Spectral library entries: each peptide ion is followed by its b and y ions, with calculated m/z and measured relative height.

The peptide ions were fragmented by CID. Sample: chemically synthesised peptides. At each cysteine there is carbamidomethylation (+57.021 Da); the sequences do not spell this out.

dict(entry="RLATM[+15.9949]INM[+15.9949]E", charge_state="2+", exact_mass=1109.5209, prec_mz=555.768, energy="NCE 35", mz_array=[482.2411, 702.3967, 816.4396, 409.1388, 589.3126, 522.2228, 295.0958, 341.2296, 770.3059, 442.2773, 963.4750, 669.2582, 841.3430, 954.4271, 270.1924], intensity_array=[100, 67, 46, 45, 32, 28, 24, 19, 16, 15, 13, 10, 6, 6, 5], label=["b8^2", "b6", "b7", "y3", "b5", "y4", "y2", "b3", "y6", "b4", "b8", "y5", "y7", "y8", "b2"])

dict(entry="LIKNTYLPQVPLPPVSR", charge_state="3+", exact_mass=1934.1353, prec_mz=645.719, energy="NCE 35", mz_array=[765.4617, 585.8477, 545.3244, 383.2345, 846.5084, 555.3250, 1170.6881, 536.3135, 278.1661, 733.4243, 432.7687, 634.3741, 690.9161, 601.8664, 854.9908, 458.2722, 790.9434, 864.5302, 1071.6198, 668.4090, 683.3981, 787.9689, 472.2842, 570.3610, 739.4425, 837.5031, 943.5612, 992.5887], intensity_array=[100, 75, 43, 33, 29, 25, 20, 11, 10, 10, 8, 7, 7, 6, 5, 4, 4, 4, 4, 2, 2, 2, 1, 1, 1, 1, 1, 1], label=["y7", "b10^2", "y10^2", "y7^2", "b7", "y5", "b10", "b9^2", "y5^2", "b6", "y8^2", "b11^2", "b12^2", "y11^2", "y15^2", "y4", "y14^2", "y8", "b9", "y6", "y12^2", "b14^2", "b8^2", "b5", "b13^2", "b15^2", "b8", "y9"])

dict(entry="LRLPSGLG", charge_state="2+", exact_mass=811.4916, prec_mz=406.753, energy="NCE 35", mz_array=[369.2371, 624.3828, 383.2765, 543.3137, 270.1924, 312.6950, 430.2296, 567.3613, 189.1234], intensity_array=[100, 7, 3, 3, 2, 2, 2, 2, 1], label=["b7^2", "b6", "b3", "y6", "b2", "b6^2", "y5", "b5", "y2"])

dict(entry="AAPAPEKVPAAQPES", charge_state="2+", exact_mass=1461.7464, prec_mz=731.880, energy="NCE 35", mz_array=[660.8433, 1131.6157, 332.1452, 699.3308, 764.4301, 1152.5895, 576.7984, 1003.5571, 679.3591, 460.2038, 311.1714, 566.3115, 932.5200, 333.1845, 614.8379, 665.3617, 696.3619, 798.3992, 861.4828, 240.1343, 531.2409, 926.4942], intensity_array=[100, 66, 34, 25, 23, 21, 18, 12, 11, 5, 4, 4, 4, 3, 2, 2, 2, 2, 2, 1, 1, 1], label=["y13^2", "b12", "y3", "y7", "b8", "y11", "y11^2", "b11", "b14^2", "y4", "b4", "b12^2", "b10", "b7^2", "b13^2", "b7", "y14^2", "y8", "b9", "b3", "y5", "y9"])

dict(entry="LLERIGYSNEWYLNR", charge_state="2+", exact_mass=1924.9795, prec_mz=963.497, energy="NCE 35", mz_array=[785.8917, 751.3886, 1175.6055, 1301.5909, 1414.6750, 1081.5061, 1361.6848, 1751.8751, 1244.5695, 1524.7482, 512.3191, 1046.5629, 565.3093, 932.5200, 994.4741, 845.4880, 1637.8323, 880.4312, 850.4130, 625.4032, 682.4246, 762.8777, 402.2459, 906.9550, 681.3461, 289.1619, 588.3064, 819.4197, 876.4412, 356.2180], intensity_array=[100, 81, 80, 75, 46, 33, 24, 24, 20, 20, 19, 15, 13, 13, 13, 12, 12, 11, 8, 5, 5, 5, 4, 4, 3, 2, 2, 2, 2, 1], label=["y12^2", "y5", "b10", "y10", "y11", "y8", "b11", "b14", "y9", "b12", "b4", "b9", "y4", "b8", "y7", "b7", "b13", "y6", "y13^2", "b5", "b6", "b12^2", "y3", "y14^2", "b11^2", "y2", "b10^2", "b13^2", "b14^2", "b3"])

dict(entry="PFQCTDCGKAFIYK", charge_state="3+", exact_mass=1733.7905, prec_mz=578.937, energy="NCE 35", mz_array=[570.3286, 493.7600, 551.2735, 745.8420, 819.3762, 681.8127, 749.2923, 245.1284, 601.7974, 373.1870, 547.7233, 826.4822, 986.5128, 310.1761, 413.7447, 533.2177, 641.3657, 634.2654, 423.2602, 713.3181, 794.8498, 385.2340, 769.4607, 909.3229, 656.7761, 1101.5398, 212.1337, 285.6679, 966.3444, 1165.4764, 321.1865, 583.2419], intensity_array=[100, 87, 67, 67, 57, 54, 33, 22, 18, 16, 15, 15, 14, 13, 13, 13, 13, 8, 5, 5, 5, 4, 4, 4, 3, 3, 2, 2, 2, 2, 1, 1], label=["y4", "y8^2", "y9^2", "y12^2", "y13^2", "y11^2", "b6", "b2", "y10^2", "b3", "b9^2", "y7", "y8", "y2", "y7^2", "b4", "y5", "b5", "y3", "b12^2", "b13^2", "y6^2", "y6", "b7", "b11^2", "y9", "y3^2", "y4^2", "b8", "b10", "y5^2", "b10^2"])

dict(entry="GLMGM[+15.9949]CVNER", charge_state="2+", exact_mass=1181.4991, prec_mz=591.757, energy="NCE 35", mz_array=[506.2101, 881.3604, 418.2045, 677.3035, 765.3092, 824.3389, 1012.4009, 517.2729, 563.2461, 1008.3947, 304.1616, 441.1838, 412.6731, 879.3522, 302.1533, 359.1747, 666.2408, 175.1190], intensity_array=[100, 61, 25, 25, 14, 11, 10, 9, 8, 7, 6, 6, 4, 4, 3, 3, 3, 2], label=["b5", "y7", "y3", "y5", "b7", "y6", "y8", "y4", "y9^2", "b9", "y2", "y7^2", "y6^2", "b8", "b3", "b4", "b6", "y1"])

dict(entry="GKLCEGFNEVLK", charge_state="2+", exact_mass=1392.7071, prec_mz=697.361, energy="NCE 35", mz_array=[1095.5139, 806.4407, 1208.5980, 935.4833, 645.3025, 1134.5248, 1247.6089, 588.2810, 602.3508, 299.2078, 1035.4564, 668.8501, 749.4192, 260.1969, 604.8026, 359.2653, 459.2384, 792.3709, 548.2606, 488.3079, 518.2318, 906.4138, 567.7661, 624.3081, 396.6891, 403.7240], intensity_array=[100, 90, 79, 62, 39, 35, 32, 22, 21, 19, 19, 17, 17, 16, 14, 13, 12, 11, 8, 7, 4, 4, 3, 2, 1, 1], label=["y9", "y7", "y10", "y8", "b6", "b10", "b11", "b5", "y5", "b3", "b9", "y11^2", "y6", "y2", "y10^2", "y3", "b4", "b7", "y9^2", "y4", "b9^2", "b8", "b10^2", "b11^2", "b7^2", "y7^2"])

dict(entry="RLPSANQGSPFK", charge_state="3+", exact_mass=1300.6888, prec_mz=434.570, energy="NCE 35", mz_array=[535.2875, 384.2116, 525.3143, 389.1981, 391.2340, 320.1823, 412.7223, 454.2773, 456.2383, 663.3461, 332.1767, 478.2660, 270.1924, 639.3573, 516.7591, 578.2989, 147.1128, 263.1608, 367.2452, 294.1812, 777.3890, 196.1206, 227.6423, 504.7647], intensity_array=[100, 93, 45, 40, 40, 38, 21, 21, 20, 19, 17, 15, 12, 12, 9, 8, 5, 5, 4, 3, 3, 2, 2, 2], label=["y5", "b7^2", "b5", "y7^2", "y3", "b6^2", "b8^2", "b4", "b9^2", "y6", "y6^2", "y4", "b2", "b6", "y10^2", "b11^2", "y1", "b5^2", "b3", "y2", "y7", "y3^2", "b4^2", "b10^2"])

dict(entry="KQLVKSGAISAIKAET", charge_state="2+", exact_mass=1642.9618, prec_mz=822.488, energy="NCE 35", mz_array=[762.9590, 698.4377, 1196.7361, 662.9192, 758.4407, 925.5829, 448.2402, 1175.6631, 469.3133, 1047.5681, 1083.6521, 598.8717, 719.3934, 812.4988, 597.4083, 1387.8156, 561.3243, 960.5360, 1012.6149, 1274.7314, 684.4403, 370.2449, 452.2609, 542.3297, 632.3614, 694.4114, 741.4617, 257.1608, 832.4775, 1324.8311], intensity_array=[100, 30, 22, 14, 14, 12, 11, 10, 9, 8, 8, 7, 7, 6, 5, 5, 4, 4, 4, 4, 3, 2, 2, 2, 2, 2, 2, 1, 1, 1], label=["b15^2", "b14^2", "b12", "b13^2", "y15^2", "b9", "y4", "y12", "b4", "y11", "b11", "b12^2", "y7", "b8", "b5", "y14", "y5", "y10", "b10", "y13", "b6", "b3", "y9^2", "b11^2", "y6", "y14^2", "b7", "b2", "y8", "b13"])

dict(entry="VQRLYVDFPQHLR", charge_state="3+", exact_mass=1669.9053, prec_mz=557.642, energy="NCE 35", mz_array=[399.2245, 874.4781, 650.3733, 325.6903, 1021.5466, 425.2619, 497.3195, 660.3828, 456.7379, 437.7427, 748.9041, 759.4512, 912.4686, 797.4417, 277.1639, 288.2030, 511.2769, 553.3205, 692.3621, 506.2722, 175.1190, 722.3964, 249.1634, 330.6950, 623.8326, 786.4257, 228.1343, 380.2292, 384.2354], intensity_array=[100, 75, 55, 47, 17, 15, 12, 9, 8, 7, 7, 7, 7, 6, 5, 5, 5, 5, 5, 4, 3, 3, 2, 2, 2, 2, 1, 1, 1], label=["y6^2", "b7", "y5", "y5^2", "b8", "y3", "b4", "b5", "y7^2", "b7^2", "b12^2", "b6", "y7", "y6", "y4^2", "y2", "b8^2", "y4", "b11^2", "y8^2", "y1", "y11^2", "b4^2", "b5^2", "b10^2", "y12^2", "b2", "b6^2", "b3"])

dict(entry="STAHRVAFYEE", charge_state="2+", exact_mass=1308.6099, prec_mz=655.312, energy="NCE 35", mz_array=[581.7856, 870.4581, 517.2643, 723.3896, 1033.5214, 611.7962, 553.2841, 440.1664, 435.7327, 525.7538, 587.2347, 561.2723, 913.4414, 1050.5004, 1121.5375, 757.3403, 277.1030, 397.1830, 1162.5640, 362.1985, 260.1241], intensity_array=[100, 32, 29, 28, 20, 17, 16, 14, 12, 12, 12, 10, 8, 6, 5, 4, 3, 3, 3, 2, 1], label=["b10^2", "b8", "b9^2", "b7", "b9", "y10^2", "b5", "y3", "b8^2", "y8^2", "y4", "y9^2", "y7", "y8", "y9", "y6", "y2", "b4", "b10", "b7^2", "b3"])

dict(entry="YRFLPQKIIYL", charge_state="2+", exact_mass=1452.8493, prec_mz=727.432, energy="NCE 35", mz_array=[580.3242, 661.8846, 523.8109, 1046.6145, 805.4355, 933.5305, 1159.6986, 295.1652, 467.2401, 874.5397, 677.3770, 320.1717, 649.4283, 408.2493, 777.4869], intensity_array=[100, 25, 22, 16, 15, 14, 9, 7, 7, 7, 4, 3, 3, 2, 2], label=["b4", "b10^2", "b8^2", "b8", "b6", "b7", "b9", "y2", "b3", "y7", "b5", "b2", "y5", "y3", "y6"])

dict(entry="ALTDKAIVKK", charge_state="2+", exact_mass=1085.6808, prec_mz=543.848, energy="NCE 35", mz_array=[940.5826, 812.4876, 451.7871, 713.4192, 470.7949, 275.2078, 374.2762, 686.4923, 902.5670, 600.3351, 558.3973, 357.2133, 406.7475, 508.3291, 801.5193, 185.1284, 401.2031, 487.3603, 529.2980], intensity_array=[100, 95, 90, 65, 60, 40, 35, 30, 30, 25, 20, 15, 15, 15, 15, 10, 10, 10, 5], label=["b9", "b8", "y8^2", "b7", "b9^2", "y2", "y3", "y6", "y8", "b6", "y5", "b7^2", "b8^2", "y9^2", "y7", "b2", "b4", "y4", "b5"])